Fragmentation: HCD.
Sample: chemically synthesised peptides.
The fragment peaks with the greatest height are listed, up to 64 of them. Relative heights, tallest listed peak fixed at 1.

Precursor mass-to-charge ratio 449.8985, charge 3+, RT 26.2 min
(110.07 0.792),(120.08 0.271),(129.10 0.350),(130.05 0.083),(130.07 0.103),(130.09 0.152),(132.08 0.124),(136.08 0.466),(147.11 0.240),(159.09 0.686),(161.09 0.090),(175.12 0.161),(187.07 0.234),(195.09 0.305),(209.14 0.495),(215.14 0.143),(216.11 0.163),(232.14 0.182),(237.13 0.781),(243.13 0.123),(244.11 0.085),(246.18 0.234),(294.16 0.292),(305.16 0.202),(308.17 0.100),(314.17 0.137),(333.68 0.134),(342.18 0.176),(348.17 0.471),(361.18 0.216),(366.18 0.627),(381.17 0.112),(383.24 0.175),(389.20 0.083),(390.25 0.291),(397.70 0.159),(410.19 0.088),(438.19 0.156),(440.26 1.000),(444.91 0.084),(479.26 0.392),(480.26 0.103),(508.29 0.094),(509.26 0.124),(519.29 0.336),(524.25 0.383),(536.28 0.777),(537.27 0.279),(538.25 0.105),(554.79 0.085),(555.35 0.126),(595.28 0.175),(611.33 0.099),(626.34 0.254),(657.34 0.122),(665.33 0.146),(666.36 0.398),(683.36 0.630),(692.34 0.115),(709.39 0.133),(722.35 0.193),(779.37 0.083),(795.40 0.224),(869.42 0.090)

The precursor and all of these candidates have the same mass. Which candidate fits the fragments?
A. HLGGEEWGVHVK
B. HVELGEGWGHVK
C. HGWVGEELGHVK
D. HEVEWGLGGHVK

Pick B, HVELGEGWGHVK.

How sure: 99%
Identified fragments: 440.26 is y4, 110.07 is immonium H, 237.13 is b2, 536.28 is b5, 159.09 is immonium W, 683.36 is y6, 366.18 is b3, 209.14 is a2, 348.17 is b3-H2O, 479.26 is b4, 129.10 is y1-H2O, 195.09 is internal-GH, 294.16 is internal-GHV, 626.34 is y5, 147.11 is y1, 246.18 is y2, 187.07 is internal-GE, 305.16 is y5-NH3++, 722.35 is b7, 342.18 is y6++, 383.24 is y3, 216.11 is internal-GW-CO, 397.70 is y7-H2O++, 438.19 is internal-GWGH, 130.09 is y1-NH3, 665.33 is b6, 215.14 is internal-EL-CO, 243.13 is internal-EL, 381.17 is internal-WGH, 869.42 is y8, 244.11 is internal-GW
Probable second peptide in the scan: YGLHVSPAYEGR (3+), giving 175.12 is y1, 232.14 is y2, 361.18 is y3, 524.25 is y4, 595.28 is y5, 657.34 is b6, 692.34 is y6, 779.37 is y7